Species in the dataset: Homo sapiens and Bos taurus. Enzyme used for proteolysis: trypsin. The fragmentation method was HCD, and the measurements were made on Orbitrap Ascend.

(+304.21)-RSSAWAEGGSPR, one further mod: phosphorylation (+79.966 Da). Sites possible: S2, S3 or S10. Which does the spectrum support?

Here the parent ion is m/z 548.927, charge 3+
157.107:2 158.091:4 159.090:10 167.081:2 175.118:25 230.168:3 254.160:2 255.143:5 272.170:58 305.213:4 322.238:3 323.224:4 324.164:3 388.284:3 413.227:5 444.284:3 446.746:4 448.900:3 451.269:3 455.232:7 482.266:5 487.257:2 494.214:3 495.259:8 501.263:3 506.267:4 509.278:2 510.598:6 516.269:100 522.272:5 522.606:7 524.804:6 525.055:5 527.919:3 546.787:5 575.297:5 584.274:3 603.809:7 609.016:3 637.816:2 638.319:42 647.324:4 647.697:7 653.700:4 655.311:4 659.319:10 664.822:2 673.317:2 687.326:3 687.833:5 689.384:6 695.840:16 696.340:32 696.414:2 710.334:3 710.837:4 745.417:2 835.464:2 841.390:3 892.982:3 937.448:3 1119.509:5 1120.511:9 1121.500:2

The modification is placed on S10, which gives (+304.21)-RSSAWAEGGS(+79.97)PR. When tested against b7^2 at 546.787, b8^2 at 575.297 and b9^2 at 603.809, the placement at S10 holds and the placement at S3 does not. The ion evidence from b7^2 at 546.787, b8^2 at 575.297 and b9^2 at 603.809 matches a modified S10 and not a modification on S2.

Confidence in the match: 99%
Peak assignments: 157.107 is y1-H2O, 158.091 is y1-NH3, 159.090 is immonium W, 175.118 is y1, 254.160 is y2-H2O, 255.143 is y2-NH3, 272.170 is y2, 305.213 is whole tag, 446.746 is b5^2, 455.232 is y5-H3PO4, 482.266 is b6^2, 516.269 is parent-H3PO4^3, 546.787 is b7^2, 575.297 is b8^2, 584.274 is y6-H3PO4, 603.809 is b9^2, 638.319 is b10-H3PO4^2, 655.311 is y7-H3PO4, 689.384 is b4-NH3, 841.390 is y8-H3PO4